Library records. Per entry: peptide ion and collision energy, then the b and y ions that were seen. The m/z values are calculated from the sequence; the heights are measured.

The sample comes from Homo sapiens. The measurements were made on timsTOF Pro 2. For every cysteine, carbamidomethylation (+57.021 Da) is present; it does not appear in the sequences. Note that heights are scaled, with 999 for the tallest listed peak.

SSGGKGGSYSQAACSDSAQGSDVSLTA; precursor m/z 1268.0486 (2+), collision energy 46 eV
490.287 482 = y(5)
531.252 740 = b(7)
749.368 999 = y(8)
996.438 413 = b(11)
1138.512 551 = b(13)

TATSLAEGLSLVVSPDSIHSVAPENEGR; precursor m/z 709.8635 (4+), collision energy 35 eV
361.172 999 = b(4)
548.263 314 = y(10)++
604.269 879 = y(5)
648.321 564 = y(12)++
701.321 574 = y(6)
731.357 407 = b(8)
754.360 574 = y(14)++
772.358 194 = y(7)
797.876 490 = y(15)++
871.427 278 = y(8)
1044.557 370 = b(11)
1143.626 92 = b(12)
1410.661 666 = y(13)

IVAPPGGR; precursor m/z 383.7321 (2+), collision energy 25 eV
284.197 64 = b(3)
289.162 106 = y(3)
386.215 479 = y(4)
483.267 523 = y(5)
554.305 999 = y(6)
653.373 192 = y(7)

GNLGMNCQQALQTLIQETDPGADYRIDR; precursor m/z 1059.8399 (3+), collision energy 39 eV
285.156 889 = b(3)
361.701 495 = y(5)++
473.218 293 = b(5)
531.770 999 = y(9)++
589.283 458 = y(10)++
704.329 660 = y(12)++
747.291 192 = b(7)
768.358 541 = y(13)++
881.442 816 = y(15)++
1003.408 119 = b(9)
1052.537 550 = y(18)++
1062.533 605 = y(9)
1088.056 183 = y(19)++
1152.085 293 = y(20)++
1187.530 92 = b(11)
1296.130 412 = y(22)++
1353.151 92 = y(23)++
1447.182 330 = y(25)++
1642.804 266 = b(15)

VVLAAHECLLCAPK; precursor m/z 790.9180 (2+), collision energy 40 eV
312.228 175 = b(3)
315.203 719 = y(3)
383.265 806 = b(4)
454.302 999 = b(5)
475.233 648 = y(4)
588.317 999 = y(5)
591.361 175 = b(6)
720.404 614 = b(7)
861.432 438 = y(7)
880.435 175 = b(8)
990.475 175 = y(8)
993.519 806 = b(9)
1106.603 964 = b(10)
1127.534 210 = y(9)
1198.571 193 = y(10)
1266.633 614 = b(11)
1269.608 648 = y(11)
1337.670 999 = b(12)

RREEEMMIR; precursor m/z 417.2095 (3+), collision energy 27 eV
175.119 527 = y(1)
286.151 305 = b(4)++
288.203 564 = y(2)
313.210 490 = b(2)
350.672 999 = b(5)++
416.193 370 = b(6)++
419.243 703 = y(3)
481.713 740 = b(7)++
538.255 278 = b(8)++
550.284 435 = y(4)
679.327 721 = y(5)
700.337 240 = b(5)
808.369 370 = y(6)
831.378 268 = b(6)
937.412 426 = y(7)
962.418 462 = b(7)

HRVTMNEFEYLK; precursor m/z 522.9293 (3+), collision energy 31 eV
247.645 420 = b(4)++
260.197 516 = y(2)
294.167 159 = b(2)
350.189 382 = y(5)++
370.187 623 = b(6)++
423.260 165 = y(3)
434.708 401 = b(7)++
494.283 369 = b(4)
508.243 999 = b(8)++
552.303 70 = y(4)
572.764 337 = b(9)++
625.324 153 = b(5)
654.296 70 = b(10)++
699.371 375 = y(5)
739.367 916 = b(6)
868.409 369 = b(7)
942.457 185 = y(7)
1015.478 70 = b(8)
1307.584 140 = b(10)